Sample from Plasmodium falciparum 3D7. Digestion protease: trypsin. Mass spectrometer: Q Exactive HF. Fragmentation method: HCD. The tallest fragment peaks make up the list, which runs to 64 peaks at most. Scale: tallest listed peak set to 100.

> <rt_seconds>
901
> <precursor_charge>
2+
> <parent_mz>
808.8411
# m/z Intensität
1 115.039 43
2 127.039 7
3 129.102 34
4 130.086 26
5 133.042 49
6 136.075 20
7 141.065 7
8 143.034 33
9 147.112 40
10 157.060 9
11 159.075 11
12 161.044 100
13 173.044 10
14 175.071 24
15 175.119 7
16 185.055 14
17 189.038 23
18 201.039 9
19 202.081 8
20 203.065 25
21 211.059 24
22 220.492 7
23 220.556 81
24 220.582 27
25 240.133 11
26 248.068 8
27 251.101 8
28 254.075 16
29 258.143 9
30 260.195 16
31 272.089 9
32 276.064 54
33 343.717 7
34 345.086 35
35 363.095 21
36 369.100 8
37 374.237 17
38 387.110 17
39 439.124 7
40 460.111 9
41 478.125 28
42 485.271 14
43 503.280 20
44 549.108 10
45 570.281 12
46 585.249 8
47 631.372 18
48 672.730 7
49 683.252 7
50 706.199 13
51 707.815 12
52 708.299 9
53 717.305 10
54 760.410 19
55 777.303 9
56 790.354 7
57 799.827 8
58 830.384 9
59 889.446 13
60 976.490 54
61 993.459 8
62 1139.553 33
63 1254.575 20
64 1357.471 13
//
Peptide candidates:
* DSC(+57.02)DYSEEKENIK 99%
Mods: carbamidomethylation on C3; Molecular formula: C65H101N17O29S; Theoretical neutral mass: 1615.6672 Da; Precursor error: +0.3 ppm; Explained intensity: 55%; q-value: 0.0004; Source protein: Sporozoite threonine and asparagine-rich protein (PF3D7_0702300, Q8IC44); Organism: Plasmodium falciparum; Precursor neutral mass: 1615.668 Da
Labelled peaks: 129.102: y1-H2O; 130.086: y1-NH3; 133.042: Imm-C(cam); 136.075: Imm-Y; 147.112: y1; 175.071: a2; 185.055: b2-H2O; 203.065: b2; 240.133: internal EK-H2O; 248.068: internal SC(+57.02); 251.101: internal YS; 258.143: internal EK; 260.195: y2; 276.064: internal C(+57.02)D; 345.086: b3-H2O; 363.095: b3; 374.237: y3; 439.124: internal C(+57.02)DY; 460.111: b4-H2O; 478.125: b4; 485.271: y4-H2O; 503.280: y4; 570.281: y9++; 631.372: y5; 707.815: y11++; 760.410: y6; 799.827: p-H2O++; 889.446: y7; 976.490: y8; 1139.553: y9; 1254.575: y10; 1357.471: b11